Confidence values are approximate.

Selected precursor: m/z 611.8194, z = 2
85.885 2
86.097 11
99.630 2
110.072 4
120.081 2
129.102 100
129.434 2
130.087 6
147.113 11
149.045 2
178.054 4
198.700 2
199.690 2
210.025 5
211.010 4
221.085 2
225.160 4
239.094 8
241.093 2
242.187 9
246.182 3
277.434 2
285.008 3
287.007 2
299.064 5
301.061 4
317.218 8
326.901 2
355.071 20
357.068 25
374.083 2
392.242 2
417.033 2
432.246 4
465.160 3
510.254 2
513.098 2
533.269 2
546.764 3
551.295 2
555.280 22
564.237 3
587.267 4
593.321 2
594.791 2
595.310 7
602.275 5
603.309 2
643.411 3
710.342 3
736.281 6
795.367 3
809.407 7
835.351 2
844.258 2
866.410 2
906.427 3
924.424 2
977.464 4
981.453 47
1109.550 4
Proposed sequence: LKGDVDYDAVK
P(correct): 0.99
Modified residues: none
Molecular formula: C54H87N13O19
Calculated mass: 1221.6241 Da
Precursor error: +0.1 ppm
Matched intensity: 63%
Protein: Bifunctional protein FolD (folD, Q99V34)
Residues whose order the peaks leave open: none
Peaks accounted for: 147.11 = y1; 246.18 = y2; 317.22 = y3; 432.25 = y4; 595.31 = y5; 710.34 = y6; 809.41 = y7; 924.42 = y8; 981.45 = y9; 1109.55 = y10; 555.28 = y10++; 242.19 = b2; 906.43 = b8; 977.46 = b9; 129.10 = y1-H2O; 130.09 = y1-NH3; 546.76 = y10-NH3++; 225.16 = b2-NH3; 603.31 = prec-NH3++; 465.16 = int DYDA; 86.10 = imm(L/I)

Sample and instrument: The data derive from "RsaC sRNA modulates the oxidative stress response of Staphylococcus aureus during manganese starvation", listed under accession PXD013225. The sample originates from Staphylococcus aureus. Sample conditions: material: cytoplasmic proteins; method: label-free nanoLC-MS/MS. Enzyme: trypsin.